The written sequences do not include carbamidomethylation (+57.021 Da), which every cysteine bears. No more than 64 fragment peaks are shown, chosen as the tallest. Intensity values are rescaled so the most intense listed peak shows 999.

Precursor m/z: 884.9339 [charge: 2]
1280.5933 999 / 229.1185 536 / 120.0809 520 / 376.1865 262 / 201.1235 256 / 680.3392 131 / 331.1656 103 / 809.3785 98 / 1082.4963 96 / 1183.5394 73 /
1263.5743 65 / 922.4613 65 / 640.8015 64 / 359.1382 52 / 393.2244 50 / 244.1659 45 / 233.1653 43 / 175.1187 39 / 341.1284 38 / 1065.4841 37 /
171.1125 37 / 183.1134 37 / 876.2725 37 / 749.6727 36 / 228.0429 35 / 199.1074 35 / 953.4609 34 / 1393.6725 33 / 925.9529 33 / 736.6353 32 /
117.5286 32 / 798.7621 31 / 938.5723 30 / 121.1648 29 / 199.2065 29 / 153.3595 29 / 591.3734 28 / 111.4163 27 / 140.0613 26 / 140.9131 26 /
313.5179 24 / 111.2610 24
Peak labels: 175.12 [y1]; 393.22 [y3]; 680.34 [y6]; 809.38 [y7]; 922.46 [y8]; 1082.50 [y9]; 1183.54 [y10]; 1280.59 [y11]; 640.80 [y11++]; 1393.67 [y12]; 229.12 [b2]; 376.19 [b3]; 1263.57 [y11-NH3]; 201.12 [a2]; 171.11 [PT-CO internal]; 199.11 [PT internal]; 341.13 [PTC-H2O internal]; 359.14 [PTC internal]; 120.08 [immonium F]
Peptide matches: {"DLFIPTCLETGEFAR": "99%"}
Modified residues: only the fixed ones | Formula: C79H121N19O25S | Intensity explained: 81% | Bond coverage: 10 of 14 | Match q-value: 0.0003 | Precursor neutral mass: 1767.853 Da | Order not shown by the fragments: D1-L2, T10-E12, F13-A14

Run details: The digestion used trypsin. These spectra were measured on Q Exactive.